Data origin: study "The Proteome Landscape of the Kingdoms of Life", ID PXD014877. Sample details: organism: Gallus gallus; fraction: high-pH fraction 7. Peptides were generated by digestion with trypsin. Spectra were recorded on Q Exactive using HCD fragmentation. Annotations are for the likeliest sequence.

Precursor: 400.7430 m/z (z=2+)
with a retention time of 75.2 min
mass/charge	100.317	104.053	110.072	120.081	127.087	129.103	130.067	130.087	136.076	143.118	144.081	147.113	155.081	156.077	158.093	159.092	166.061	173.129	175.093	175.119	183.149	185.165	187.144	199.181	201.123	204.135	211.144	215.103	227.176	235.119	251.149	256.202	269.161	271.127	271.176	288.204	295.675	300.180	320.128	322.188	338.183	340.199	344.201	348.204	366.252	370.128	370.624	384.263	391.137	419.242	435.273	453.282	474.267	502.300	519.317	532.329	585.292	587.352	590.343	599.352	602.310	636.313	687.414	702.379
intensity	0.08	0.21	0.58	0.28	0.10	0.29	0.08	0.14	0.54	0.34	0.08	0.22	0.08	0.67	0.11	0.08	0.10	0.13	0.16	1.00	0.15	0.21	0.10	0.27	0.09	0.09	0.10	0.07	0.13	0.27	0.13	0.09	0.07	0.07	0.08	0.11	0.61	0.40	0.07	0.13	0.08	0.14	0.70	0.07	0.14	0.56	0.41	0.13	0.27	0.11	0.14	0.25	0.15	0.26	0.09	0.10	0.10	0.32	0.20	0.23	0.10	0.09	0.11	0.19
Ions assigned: 156.077 is y1 +H, 269.161 is y2 +I, 340.199 is y3 +A, 453.282 is y4 +L, 590.343 is y5 +H, 295.675 is y5++, 344.201 is y6++ +P, 211.144 is b2 +IP, 348.204 is b3 +H, 532.329 is b5 +LA, 251.149 is y2-H2O, 322.188 is y3-H2O, 435.273 is y4-H2O, 183.149 is a2, 419.242 is int. PHLA, 110.072 is immonium H
Assignment: IPHLAIH
Match probability: 0.98
Modified residues: none
Formula: C38H61N11O8
Theoretical neutral mass: 799.4705 Da
Precursor error: +1.2 ppm
Intensity explained: 31%
Cleavages seen: 6 of 6